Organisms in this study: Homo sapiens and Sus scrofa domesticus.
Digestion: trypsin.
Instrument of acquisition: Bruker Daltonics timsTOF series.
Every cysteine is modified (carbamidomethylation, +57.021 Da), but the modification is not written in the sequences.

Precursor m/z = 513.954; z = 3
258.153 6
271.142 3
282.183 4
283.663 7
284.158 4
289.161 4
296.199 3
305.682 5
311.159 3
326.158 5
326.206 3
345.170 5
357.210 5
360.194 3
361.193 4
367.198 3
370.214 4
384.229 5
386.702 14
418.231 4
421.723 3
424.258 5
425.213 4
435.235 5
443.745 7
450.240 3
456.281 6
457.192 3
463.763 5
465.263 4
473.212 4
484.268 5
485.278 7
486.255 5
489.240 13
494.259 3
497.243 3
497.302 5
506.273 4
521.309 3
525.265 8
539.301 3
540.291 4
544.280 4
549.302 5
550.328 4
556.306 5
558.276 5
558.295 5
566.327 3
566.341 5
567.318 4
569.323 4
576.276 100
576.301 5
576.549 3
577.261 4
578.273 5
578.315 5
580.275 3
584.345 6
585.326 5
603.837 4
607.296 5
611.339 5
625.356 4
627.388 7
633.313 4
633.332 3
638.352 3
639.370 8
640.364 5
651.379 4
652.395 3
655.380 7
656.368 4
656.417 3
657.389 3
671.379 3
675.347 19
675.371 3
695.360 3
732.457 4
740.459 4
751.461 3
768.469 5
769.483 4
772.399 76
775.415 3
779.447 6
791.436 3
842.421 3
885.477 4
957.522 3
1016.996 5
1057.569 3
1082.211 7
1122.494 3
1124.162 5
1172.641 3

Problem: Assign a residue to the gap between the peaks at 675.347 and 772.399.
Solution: The residue matching the gap of 97.052 is proline (P), residue mass 97.053.

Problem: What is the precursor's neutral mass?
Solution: Subtract 1.00728 from the m/z and multiply the result by 3: 1538.840 Da.

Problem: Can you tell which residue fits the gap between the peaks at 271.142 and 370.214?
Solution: The spacing of 99.072 matches valine (V), whose residue mass is 99.068.

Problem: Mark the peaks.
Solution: 289.161 is y3 +GGR | 360.194 is y4 +A | 489.240 is y5 +E | 576.276 is y6 +S | 675.347 is y7 +V | 772.399 is y8 +P | 386.702 is y8^2+ | 885.477 is y9 +L | 1057.569 is y11 +TA | 271.142 is b3 +VNG | 370.214 is b4 +V | 584.345 is b6 +LT | 655.380 is b7 +A | 768.469 is b8 +L | 566.327 is b6-H2O | 567.318 is b6-NH3 | 638.352 is b7-NH3 | 627.388 is a7 | 282.183 is internal ALP | 384.229 is internal NGVL

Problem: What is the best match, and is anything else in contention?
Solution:
  VNGVLTALPVSEAGGR	confident, 99%

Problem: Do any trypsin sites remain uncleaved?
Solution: Zero missed sites.

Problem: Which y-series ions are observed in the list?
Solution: y3, y4, y5, y6, y7, y8, y9 and y11.

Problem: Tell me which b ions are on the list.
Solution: b3, b4, b6, b7 and b8.